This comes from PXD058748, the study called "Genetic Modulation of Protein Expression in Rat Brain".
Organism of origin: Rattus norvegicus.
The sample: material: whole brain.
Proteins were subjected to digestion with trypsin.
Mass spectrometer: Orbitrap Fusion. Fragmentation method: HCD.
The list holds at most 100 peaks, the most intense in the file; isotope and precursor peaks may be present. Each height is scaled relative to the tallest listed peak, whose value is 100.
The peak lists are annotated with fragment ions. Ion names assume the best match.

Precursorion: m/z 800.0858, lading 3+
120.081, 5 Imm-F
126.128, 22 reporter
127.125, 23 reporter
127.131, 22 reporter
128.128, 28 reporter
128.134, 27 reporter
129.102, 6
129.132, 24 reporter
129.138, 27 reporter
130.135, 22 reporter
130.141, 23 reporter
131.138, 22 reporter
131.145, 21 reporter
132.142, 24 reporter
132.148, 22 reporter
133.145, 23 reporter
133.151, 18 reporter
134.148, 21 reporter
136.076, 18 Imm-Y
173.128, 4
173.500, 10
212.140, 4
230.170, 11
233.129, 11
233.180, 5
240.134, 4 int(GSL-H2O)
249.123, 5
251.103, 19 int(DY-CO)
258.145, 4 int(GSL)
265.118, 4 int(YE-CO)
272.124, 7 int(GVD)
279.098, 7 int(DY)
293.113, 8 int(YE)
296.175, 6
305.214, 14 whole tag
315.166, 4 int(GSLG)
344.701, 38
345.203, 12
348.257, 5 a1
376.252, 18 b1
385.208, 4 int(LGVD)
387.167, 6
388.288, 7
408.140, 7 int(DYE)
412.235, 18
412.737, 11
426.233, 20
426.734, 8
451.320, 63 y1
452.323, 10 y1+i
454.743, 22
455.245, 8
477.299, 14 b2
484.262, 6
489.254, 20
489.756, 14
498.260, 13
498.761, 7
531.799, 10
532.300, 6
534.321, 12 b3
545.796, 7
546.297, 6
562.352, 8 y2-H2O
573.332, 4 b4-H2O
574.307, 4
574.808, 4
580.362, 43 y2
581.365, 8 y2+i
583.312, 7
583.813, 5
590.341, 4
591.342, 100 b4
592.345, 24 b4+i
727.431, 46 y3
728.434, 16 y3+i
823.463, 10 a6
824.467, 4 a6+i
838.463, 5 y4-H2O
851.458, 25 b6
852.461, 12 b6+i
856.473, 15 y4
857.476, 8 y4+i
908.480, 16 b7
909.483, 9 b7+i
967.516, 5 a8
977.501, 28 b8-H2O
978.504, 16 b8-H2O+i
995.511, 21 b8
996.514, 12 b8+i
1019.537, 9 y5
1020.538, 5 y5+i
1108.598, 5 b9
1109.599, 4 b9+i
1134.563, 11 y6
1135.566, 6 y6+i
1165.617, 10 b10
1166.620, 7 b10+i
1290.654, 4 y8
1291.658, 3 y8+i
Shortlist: {"[+304.2071]-ATGGPYGSLGVDYEFEK[+304.2071]": "99%"}
Modifications: a TMTpro tag on the N-terminus and a TMTpro tag on K17
Elemental formula: C97[13C]14H166N20[15N]4O34
Precursor error: +0.3 ppm
Explained intensity: 77%
Bonds covered: 15 of 16
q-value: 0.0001
Taxon: Rattus norvegicus
Measured neutral mass: 2397.236 Da